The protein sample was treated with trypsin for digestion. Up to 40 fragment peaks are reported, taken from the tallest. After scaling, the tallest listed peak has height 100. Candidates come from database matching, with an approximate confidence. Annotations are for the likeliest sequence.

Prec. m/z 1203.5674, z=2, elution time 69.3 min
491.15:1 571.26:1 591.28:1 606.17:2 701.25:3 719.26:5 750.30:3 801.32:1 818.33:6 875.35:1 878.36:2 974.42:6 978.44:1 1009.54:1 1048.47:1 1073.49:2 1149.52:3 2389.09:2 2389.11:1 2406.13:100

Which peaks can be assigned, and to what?
750.30: y6
878.36: y7
1048.47: y9
1149.52: y10
491.15: b5
606.17: b6
719.26: b7
818.33: b8
875.35: b9
974.42: b10
1073.49: b11
701.25: b7-H2O
2406.13: prec

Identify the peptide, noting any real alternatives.
GC(cam)SADDIVGVVAITAVQC(cam)QAEDK
Conf.: almost certain
Also possible: none

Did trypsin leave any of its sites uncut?
No site was missed.